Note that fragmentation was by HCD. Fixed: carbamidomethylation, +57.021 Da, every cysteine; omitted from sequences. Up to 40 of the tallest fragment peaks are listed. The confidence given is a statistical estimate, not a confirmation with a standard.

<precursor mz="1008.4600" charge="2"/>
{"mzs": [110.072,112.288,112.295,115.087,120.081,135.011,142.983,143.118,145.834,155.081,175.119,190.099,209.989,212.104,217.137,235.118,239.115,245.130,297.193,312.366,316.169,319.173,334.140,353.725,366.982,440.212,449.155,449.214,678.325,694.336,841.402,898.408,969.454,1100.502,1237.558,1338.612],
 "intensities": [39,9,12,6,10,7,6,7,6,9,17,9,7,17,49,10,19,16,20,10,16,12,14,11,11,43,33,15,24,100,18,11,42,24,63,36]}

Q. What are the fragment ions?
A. 175.119 -> y1 | 319.173 -> y3 | 694.336 -> y6 | 841.402 -> y7 | 969.454 -> y8 | 1100.502 -> y9 | 1237.558 -> y10 | 1338.612 -> y11 | 155.081 -> b2 | 212.104 -> b3 | 440.212 -> b5 | 678.325 -> b7 | 898.408 -> b9-H2O | 239.115 -> internal TH | 245.130 -> internal FP | 110.072 -> imm H | 120.081 -> imm F

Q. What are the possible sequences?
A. PGGIDTHTHMQFPFMGSR 90%

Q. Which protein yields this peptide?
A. Dihydropyrimidinase (DPYS, Q14117), residues 61 to 78.

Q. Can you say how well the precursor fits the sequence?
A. Computed m/z 1008.4644, giving -4.3 ppm error.

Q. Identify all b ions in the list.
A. b2, b3, b5 and b7.